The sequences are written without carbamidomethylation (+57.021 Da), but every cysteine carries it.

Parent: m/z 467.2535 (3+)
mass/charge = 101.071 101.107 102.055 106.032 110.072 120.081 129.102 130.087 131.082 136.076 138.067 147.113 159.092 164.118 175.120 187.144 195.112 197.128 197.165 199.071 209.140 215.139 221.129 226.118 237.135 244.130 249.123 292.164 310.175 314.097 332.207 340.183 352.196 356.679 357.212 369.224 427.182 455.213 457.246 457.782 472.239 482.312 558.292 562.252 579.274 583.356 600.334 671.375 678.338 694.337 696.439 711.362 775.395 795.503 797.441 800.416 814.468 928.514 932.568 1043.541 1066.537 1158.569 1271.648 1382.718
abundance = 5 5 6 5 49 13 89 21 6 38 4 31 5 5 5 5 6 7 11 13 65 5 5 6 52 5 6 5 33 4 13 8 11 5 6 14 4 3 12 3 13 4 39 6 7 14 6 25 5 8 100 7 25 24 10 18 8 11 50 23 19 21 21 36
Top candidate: KIDDKEITFYK - 99%
Molecular formula: C65H102N14O20; Calculated mass: 1398.7395 Da; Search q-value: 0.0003; Source protein: TIR domain-containing protein (NEMVEDRAFT_v1g243976, A7SAI7); Measured neutral mass: 1398.739 Da
Explained peaks: {"y1-H2O": 129.102, "y4": 558.292, "imm(Y)": 136.076, "y2": 310.175, "y1": 147.113, "y5": 671.375, "y8": 1043.541, "y10": 1271.648, "y1-NH3": 130.087, "y9": 1158.569, "y6": 800.416, "b4": 472.239, "imm(F)": 120.081, "y3": 457.246, "y7": 928.514, "b3-NH3": 340.183, "b6-H2O": 711.362, "imm(E)": 102.055, "b5": 600.334, "b3": 357.212, "b6-NH3(2+)": 356.679, "y2-H2O": 292.164, "a1": 101.107, "b4-NH3": 455.213}

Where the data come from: Sample from Nematostella vectensis. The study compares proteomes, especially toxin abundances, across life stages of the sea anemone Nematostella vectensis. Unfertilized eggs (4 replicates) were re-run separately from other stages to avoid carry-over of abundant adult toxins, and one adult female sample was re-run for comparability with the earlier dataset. Proteins were subjected to digestion with trypsin. Run on Q Exactive. The software merged each recognised isotope cluster into one peak at charge 1.